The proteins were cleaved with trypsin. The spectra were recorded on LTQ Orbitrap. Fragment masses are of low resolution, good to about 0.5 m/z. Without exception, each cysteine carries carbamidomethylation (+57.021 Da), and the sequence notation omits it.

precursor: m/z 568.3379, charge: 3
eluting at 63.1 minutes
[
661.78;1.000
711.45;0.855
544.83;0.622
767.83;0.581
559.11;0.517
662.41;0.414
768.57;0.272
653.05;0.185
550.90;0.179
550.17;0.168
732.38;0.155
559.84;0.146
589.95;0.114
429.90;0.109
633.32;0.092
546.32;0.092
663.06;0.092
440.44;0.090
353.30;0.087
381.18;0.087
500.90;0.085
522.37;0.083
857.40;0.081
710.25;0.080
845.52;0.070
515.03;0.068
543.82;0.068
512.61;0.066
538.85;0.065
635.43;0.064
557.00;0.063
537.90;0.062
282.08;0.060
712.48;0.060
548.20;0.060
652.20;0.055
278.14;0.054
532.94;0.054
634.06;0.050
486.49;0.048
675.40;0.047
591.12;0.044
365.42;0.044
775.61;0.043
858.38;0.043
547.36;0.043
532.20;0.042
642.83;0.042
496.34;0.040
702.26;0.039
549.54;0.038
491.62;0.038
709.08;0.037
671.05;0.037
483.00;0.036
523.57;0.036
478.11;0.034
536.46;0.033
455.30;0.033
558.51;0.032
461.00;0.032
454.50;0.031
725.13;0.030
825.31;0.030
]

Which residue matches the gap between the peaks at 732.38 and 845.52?
A difference of 113.14 is observed; it matches leucine or isoleucine (L/I), residue mass 113.08.

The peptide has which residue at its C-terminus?
Lysine (K).

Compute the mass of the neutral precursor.
Subtract 1.00728 from the m/z and multiply the result by 3: 1701.992 Da.

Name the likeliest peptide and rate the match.
APLVGSPVHLGPSQPLK[Label:13C(6)] [high]

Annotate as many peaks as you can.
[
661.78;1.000 y13^2+
711.45;0.855 y14^2+
544.83;0.622 y16^3+
767.83;0.581 y15^2+
559.11;0.517 unassigned
662.41;0.414 unassigned
768.57;0.272 unassigned
653.05;0.185 y13-18^2+
550.90;0.179 unassigned
550.17;0.168 unassigned
732.38;0.155 y7
559.84;0.146 unassigned
589.95;0.114 y11^2+
429.90;0.109 b9^2+
633.32;0.092 y12^2+
546.32;0.092 unassigned
663.06;0.092 unassigned
440.44;0.090 unassigned
353.30;0.087 unassigned
381.18;0.087 b4
500.90;0.085 unassigned
522.37;0.083 unassigned
857.40;0.081 unassigned
710.25;0.080 unassigned
845.52;0.070 y8
515.03;0.068 unassigned
543.82;0.068 unassigned
512.61;0.066 unassigned
538.85;0.065 unassigned
635.43;0.064 unassigned
557.00;0.063 unassigned
537.90;0.062 unassigned
282.08;0.060 b3
712.48;0.060 unassigned
548.20;0.060 unassigned
652.20;0.055 unassigned
278.14;0.054 unassigned
532.94;0.054 unassigned
634.06;0.050 unassigned
486.49;0.048 unassigned
675.40;0.047 y6
591.12;0.044 unassigned
365.42;0.044 unassigned
775.61;0.043 unassigned
858.38;0.043 unassigned
547.36;0.043 unassigned
532.20;0.042 unassigned
642.83;0.042 unassigned
496.34;0.040 unassigned
702.26;0.039 unassigned
549.54;0.038 unassigned
491.62;0.038 unassigned
709.08;0.037 unassigned
671.05;0.037 unassigned
483.00;0.036 unassigned
523.57;0.036 unassigned
478.11;0.034 unassigned
536.46;0.033 unassigned
455.30;0.033 unassigned
558.51;0.032 unassigned
461.00;0.032 unassigned
454.50;0.031 unassigned
725.13;0.030 unassigned
825.31;0.030 unassigned
]